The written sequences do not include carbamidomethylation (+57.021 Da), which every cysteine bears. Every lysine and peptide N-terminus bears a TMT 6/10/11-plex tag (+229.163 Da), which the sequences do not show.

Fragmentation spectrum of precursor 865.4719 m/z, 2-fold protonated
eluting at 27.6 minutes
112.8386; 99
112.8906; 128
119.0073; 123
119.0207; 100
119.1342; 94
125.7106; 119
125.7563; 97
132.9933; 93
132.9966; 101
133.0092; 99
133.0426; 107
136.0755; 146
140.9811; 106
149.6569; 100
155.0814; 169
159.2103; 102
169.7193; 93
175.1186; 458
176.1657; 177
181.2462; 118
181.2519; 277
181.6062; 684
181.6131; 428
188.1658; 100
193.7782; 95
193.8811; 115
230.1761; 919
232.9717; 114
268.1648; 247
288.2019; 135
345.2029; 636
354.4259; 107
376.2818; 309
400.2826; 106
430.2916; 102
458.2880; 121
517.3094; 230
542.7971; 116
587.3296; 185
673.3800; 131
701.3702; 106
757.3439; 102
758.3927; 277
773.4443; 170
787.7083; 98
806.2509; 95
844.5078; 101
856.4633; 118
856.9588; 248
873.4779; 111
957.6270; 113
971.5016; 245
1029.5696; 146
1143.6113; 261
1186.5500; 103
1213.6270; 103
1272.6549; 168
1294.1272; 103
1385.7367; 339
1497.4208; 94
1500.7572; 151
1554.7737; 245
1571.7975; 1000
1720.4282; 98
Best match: DLENGVNLEQTIR 0.99
Mods: only the fixed ones; Intensity explained: 26%; Bonds covered: 10 of 12; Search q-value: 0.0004; Protein match: Formate acetyltransferase 1 (pflB, P09373); Location: 207-219; Observed mass: 1728.929 Da; Residues whose order the peaks leave open: L8-E9, Q10-T11
Assignments: 175.12 is y1 | 288.20 is y2 | 430.29 is a2 | 517.31 is y4 | 587.33 is b3 | 701.37 is b4 | 758.39 is b5 | 856.46 is parent-H2O++ | 856.96 is parent-NH3++ | 873.48 is y7 | 971.50 is b7 | 1029.57 is y9 | 1143.61 is y10 | 1213.63 is b9 | 1272.65 is y11 | 1385.74 is y12

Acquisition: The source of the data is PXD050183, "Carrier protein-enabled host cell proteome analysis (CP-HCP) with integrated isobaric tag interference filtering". Sample species: Escherichia coli. The study tests how a high-abundance recombinant protein (BSA) interferes with quantification of E. coli host cell proteins in TMT-multiplexed carrier-proteome experiments. It compares MS2 and MS3 (SPS with real-time search) acquisition methods and introduces an interference detection channel to flag co-isolation and co-fragmentation. Recorded for this sample: strain: DH5-alpha; material: cell lysate digest; medium: LB broth. The protein sample was treated with trypsin for digestion. Instrument: Orbitrap Fusion, HCD.